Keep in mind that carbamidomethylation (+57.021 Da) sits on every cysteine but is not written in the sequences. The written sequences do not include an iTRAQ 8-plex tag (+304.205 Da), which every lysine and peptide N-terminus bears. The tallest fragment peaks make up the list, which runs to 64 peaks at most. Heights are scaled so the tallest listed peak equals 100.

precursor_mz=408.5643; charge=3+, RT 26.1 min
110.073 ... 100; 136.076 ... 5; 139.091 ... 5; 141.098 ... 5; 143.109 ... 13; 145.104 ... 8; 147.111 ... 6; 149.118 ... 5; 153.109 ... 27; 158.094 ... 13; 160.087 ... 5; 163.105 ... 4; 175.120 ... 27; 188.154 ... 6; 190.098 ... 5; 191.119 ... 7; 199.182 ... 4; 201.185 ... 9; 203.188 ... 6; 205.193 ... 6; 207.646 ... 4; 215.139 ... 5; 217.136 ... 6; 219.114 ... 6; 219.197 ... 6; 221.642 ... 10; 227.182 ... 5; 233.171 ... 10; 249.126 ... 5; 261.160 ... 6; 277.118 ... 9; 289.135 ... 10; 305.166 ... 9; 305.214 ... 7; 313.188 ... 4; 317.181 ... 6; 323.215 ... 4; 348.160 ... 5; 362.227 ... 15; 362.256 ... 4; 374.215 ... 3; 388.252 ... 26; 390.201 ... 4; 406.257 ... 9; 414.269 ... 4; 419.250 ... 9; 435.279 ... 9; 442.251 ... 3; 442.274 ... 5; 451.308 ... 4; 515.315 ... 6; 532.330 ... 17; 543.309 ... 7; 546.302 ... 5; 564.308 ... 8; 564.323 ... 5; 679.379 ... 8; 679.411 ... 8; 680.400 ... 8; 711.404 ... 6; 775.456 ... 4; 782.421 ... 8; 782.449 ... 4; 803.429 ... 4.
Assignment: HAFEIFR (90%)
Mods: only the fixed ones
Bond coverage: 4 of 6
Protein match: Cullin family profile domain-containing protein (CUL3, A0ABI7YR21)
Organism: Felis catus
Precursor neutral mass: 1222.671 Da
Stretches of unproven order: A2-F3, I5-F6
What each peak is:
m/z 110.073: imm H
m/z 158.094: y1-NH3
m/z 175.120: y1
m/z 221.642: b1^2
m/z 305.166: y2-NH3
m/z 305.214: tag ion
m/z 348.160: internal AFE
m/z 390.201: internal FEI
m/z 414.269: a1
m/z 435.279: y3
m/z 442.274: b1
m/z 546.302: y4-H2O
m/z 564.308: y4
m/z 782.421: y6

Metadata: The sample is from Felis catus. Sample details: time: 7 days post-infection. The peptides result from digestion with trypsin. Recorded on TripleTOF 5600.